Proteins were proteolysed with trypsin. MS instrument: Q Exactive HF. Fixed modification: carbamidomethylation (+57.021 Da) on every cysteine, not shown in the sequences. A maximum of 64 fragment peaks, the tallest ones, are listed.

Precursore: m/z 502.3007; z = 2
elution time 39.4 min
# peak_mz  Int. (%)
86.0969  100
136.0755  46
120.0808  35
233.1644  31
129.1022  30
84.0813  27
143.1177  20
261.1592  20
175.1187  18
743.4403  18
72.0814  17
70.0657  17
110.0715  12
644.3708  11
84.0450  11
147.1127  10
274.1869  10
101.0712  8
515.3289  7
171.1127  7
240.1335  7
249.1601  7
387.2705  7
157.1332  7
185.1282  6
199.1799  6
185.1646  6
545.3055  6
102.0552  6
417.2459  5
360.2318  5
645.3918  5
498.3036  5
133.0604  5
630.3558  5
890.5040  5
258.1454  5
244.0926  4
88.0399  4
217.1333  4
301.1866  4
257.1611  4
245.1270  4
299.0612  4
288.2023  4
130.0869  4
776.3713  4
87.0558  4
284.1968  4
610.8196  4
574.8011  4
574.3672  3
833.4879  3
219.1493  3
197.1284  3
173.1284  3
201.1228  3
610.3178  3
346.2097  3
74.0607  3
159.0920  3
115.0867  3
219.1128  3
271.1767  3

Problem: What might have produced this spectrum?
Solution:
- IFVVQAAQK, 99%

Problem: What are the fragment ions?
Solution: 147.11 = y1, 346.21 = y3, 417.25 = y4, 545.31 = y5, 644.37 = y6, 743.44 = y7, 890.50 = y8, 261.16 = b2, 360.23 = b3, 129.10 = y1-H2O, 130.09 = y1-NH3, 257.16 = y2-H2O, 258.15 = y2-NH3, 233.16 = a2, 72.08 = imm. V, 84.05 = imm. Q-NH3, 84.08 = imm. K-NH3, 86.10 = imm. L/I, 101.07 = imm. Q, 120.08 = imm. F